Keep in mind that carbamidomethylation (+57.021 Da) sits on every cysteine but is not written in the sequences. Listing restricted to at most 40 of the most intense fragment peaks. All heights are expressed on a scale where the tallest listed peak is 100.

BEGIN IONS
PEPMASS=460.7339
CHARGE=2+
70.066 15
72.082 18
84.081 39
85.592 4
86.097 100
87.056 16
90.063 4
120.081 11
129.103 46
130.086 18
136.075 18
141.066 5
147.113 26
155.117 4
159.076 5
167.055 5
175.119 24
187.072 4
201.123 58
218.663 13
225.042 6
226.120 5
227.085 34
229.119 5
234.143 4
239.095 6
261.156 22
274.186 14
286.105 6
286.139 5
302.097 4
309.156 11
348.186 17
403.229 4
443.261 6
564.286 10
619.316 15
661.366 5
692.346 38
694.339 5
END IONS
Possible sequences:
1) ISSGN(+0.98)ISNK (85%)
PTMs: deamidation on N5; Formula: C37H65N11O16; Calculated mass: 919.4611 Da; Error: -8.5 ppm; Measured neutral mass: 919.453 Da
Identified fragments: y1 at 147.113, y2 at 261.156, y3 at 348.186, b2 at 201.123, y1-18 at 129.103, y1-17 at 130.086, y4-18 at 443.261, int(GN(+0.98)I) at 286.139, imm(K-17) at 84.081, imm(L/I) at 86.097, imm(N) at 87.056

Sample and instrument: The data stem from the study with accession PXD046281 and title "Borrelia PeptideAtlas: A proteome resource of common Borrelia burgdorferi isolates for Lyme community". Organism(s): Borreliella burgdorferi.